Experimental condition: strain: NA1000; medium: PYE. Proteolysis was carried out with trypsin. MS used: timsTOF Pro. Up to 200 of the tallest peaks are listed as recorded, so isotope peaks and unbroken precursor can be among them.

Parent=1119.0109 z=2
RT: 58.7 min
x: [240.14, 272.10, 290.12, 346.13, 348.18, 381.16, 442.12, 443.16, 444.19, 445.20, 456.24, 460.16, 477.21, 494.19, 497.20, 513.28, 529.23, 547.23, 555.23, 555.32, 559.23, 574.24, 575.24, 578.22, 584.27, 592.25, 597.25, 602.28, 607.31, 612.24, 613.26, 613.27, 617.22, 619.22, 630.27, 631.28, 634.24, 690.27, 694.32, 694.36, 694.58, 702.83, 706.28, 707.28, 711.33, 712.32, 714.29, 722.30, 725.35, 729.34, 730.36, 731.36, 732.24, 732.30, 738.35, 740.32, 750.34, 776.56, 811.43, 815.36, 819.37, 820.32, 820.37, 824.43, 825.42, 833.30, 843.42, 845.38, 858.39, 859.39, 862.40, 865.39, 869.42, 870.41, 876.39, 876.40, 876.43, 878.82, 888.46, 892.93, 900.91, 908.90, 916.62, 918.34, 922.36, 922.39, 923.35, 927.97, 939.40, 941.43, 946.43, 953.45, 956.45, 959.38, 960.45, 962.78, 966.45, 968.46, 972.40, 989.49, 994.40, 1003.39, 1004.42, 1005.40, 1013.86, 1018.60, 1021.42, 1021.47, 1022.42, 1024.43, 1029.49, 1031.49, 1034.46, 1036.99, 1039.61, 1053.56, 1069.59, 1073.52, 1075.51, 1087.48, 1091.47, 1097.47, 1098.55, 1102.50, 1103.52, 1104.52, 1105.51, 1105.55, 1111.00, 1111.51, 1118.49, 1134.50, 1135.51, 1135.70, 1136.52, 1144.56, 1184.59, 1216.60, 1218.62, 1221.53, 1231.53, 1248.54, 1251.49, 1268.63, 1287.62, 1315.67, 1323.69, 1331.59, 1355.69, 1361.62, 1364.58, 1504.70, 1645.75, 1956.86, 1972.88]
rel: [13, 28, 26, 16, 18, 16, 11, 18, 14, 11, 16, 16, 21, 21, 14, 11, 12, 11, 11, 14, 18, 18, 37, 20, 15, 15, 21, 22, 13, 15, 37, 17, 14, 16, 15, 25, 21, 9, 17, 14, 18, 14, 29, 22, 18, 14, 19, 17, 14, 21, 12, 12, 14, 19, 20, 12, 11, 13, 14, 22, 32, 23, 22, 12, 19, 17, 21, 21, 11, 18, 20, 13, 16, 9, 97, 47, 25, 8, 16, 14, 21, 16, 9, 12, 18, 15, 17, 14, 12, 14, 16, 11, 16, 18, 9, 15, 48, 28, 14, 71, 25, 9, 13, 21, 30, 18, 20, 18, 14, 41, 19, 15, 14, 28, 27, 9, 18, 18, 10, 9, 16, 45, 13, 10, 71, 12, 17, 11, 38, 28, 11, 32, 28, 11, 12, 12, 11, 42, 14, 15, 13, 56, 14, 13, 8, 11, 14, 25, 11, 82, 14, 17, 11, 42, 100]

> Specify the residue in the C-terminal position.
Glutamate, E.

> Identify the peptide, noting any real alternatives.
ASMPGMMDTVLNLGLNDETVE
Posterior probability: 99%

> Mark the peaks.
b3 (290.12); internal-DET (346.13); y3 (348.18); b5 (444.19); y4 (477.21); a6 (547.23); y5-H2O (574.24); b6 (575.24); y5 (592.25); b7 (706.28); b7 isotope (707.28); y7 (819.37); y8-H2O (858.39); y8 (876.40); b9 (922.36); y9 (989.49); b10-H2O (1003.39); b10 (1021.42); b10 isotope (1022.42); y10 (1103.52); y10 isotope (1104.52); b11 (1134.50); b11 isotope (1135.51); b11 2nd isotope (1136.52); y11 (1216.60); b12-NH3 (1231.53); b12 (1248.54); y12 (1315.67); b13 (1361.62); b16 (1645.75); b19-H2O (1972.88)

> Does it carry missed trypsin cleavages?
Zero.

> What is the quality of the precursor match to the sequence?
Computed m/z 1119.0104, giving +0.5 ppm error.

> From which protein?
Pyruvate, phosphate dikinase (CCNA_01538, A0A0H3C7L8), residues 108 to 128.